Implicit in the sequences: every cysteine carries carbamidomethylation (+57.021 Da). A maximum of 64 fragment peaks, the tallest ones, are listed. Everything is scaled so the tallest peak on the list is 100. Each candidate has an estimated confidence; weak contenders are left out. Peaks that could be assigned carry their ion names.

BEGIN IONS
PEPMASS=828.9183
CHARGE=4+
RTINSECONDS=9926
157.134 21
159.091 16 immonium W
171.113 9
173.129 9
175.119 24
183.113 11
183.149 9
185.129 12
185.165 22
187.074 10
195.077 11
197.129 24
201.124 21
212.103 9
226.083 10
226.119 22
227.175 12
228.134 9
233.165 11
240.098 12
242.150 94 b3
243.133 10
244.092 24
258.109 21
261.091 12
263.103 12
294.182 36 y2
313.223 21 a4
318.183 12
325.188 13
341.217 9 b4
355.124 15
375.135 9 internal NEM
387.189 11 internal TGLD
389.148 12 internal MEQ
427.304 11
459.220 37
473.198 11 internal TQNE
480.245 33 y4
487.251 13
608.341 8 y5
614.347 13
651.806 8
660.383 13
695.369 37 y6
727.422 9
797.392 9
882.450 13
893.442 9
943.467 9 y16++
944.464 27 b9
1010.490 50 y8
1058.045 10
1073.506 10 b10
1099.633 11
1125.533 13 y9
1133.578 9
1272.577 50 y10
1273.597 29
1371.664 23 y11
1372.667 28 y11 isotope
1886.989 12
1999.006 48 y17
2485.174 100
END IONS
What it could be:
1. AGLVTQNEMEQILTGLDKVFDEWSKGEFK (99%)
Mods: none
Molecular formula: C148H230N36O48S
Precursor mass error: +1.7 ppm
Intensity explained: 45%
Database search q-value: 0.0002
Precursor neutral mass: 3311.644 Da
Order not shown by the fragments: A1-L3, T5-M9, Q11-I12, T14-K18, E22-W23, G26-E27, F28-K29

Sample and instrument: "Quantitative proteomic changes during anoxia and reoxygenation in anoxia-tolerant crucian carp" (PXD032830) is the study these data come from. The sample: organism: Carassius carassius. Digestion was done with trypsin. The instrument used was Q Exactive.